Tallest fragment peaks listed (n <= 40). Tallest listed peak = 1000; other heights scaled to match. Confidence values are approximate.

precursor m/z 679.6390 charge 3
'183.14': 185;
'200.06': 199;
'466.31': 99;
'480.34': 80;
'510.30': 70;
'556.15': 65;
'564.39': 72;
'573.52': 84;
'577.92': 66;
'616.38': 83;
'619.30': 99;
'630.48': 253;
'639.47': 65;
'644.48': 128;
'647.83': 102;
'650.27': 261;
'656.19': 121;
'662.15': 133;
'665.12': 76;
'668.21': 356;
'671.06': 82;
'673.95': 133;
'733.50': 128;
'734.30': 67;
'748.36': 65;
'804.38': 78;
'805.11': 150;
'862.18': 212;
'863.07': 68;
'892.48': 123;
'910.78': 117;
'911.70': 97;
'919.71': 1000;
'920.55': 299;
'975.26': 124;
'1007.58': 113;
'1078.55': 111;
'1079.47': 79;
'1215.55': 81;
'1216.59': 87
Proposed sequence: AQDDAAHLHADGSEGQTASR
Probability: 99%
Next best: n/a
Monoisotopic mass: 2035.8944 Da
Error: +0.4 ppm
Explained intensity: 51%
Backbone bonds with an ion: 10 of 19
Measured neutral mass: 2035.895 Da
Termini: one end was not made by the enzyme
Annotation:
mz,ion
183.14,b2-17
200.06,b2
480.34,b9(2+)
564.39,b11-18(2+)
573.52,b11(2+)
619.30,y6
656.19,y19(3+) or y13-18(2+)
665.12,y13(2+)
673.95,prec-18(3+)
733.50,y14(2+)
748.36,y7
862.18,y17(2+)
892.48,y9
919.71,y18(2+)
1007.58,y10
1078.55,y11
1079.47,y11 isotope
1215.55,y12

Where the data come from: The sample analysed here came from Methylorubrum extorquens PA1. The sample: strain: PA1; material: bacterial cells. Proteins were subjected to digestion with trypsin. The peptide ions were fragmented by HCD; the mass spectrometer was Orbitrap Fusion. Expect fragment mass errors of up to 0.5 m/z.